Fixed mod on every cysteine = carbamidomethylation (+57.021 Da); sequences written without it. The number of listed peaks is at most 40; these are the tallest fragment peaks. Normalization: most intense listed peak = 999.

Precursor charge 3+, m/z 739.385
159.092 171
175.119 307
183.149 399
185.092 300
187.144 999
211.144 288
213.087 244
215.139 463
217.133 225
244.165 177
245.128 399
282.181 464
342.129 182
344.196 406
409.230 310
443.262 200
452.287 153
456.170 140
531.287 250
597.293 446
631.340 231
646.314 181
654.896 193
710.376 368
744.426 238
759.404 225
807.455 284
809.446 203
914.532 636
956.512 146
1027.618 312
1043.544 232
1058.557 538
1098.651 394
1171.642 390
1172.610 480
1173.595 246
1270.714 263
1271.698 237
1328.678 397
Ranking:
1. DPENFPFVVIGNKIDLENR (99%)
Matched intensity: 31%; Bonds covered: 11 of 18; From protein: Ras-related protein Rab-7a (DPMN_118695, A0A9D4GKL0); Position in protein: 114-132; Protein's organism: Dreissena polymorpha; Neutral mass: 2215.133 Da
Fragment assignments: 175.119 = y1, 531.287 = y4, 646.314 = y5, 759.404 = y6, 1058.557 = y9, 1171.642 = y10, 1270.714 = y11, 807.455 = y14^2, 213.087 = b2, 342.129 = b3, 456.170 = b4, 185.092 = a2, 344.196 = PFV internal, 443.262 = PFVV internal

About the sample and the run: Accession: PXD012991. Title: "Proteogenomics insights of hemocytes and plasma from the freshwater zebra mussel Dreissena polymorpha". organism=Dreissena polymorpha. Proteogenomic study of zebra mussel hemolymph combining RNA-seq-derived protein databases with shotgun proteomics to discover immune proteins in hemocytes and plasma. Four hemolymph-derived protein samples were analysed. Peptides were produced with trypsin as the protease. Instrument | Q Exactive.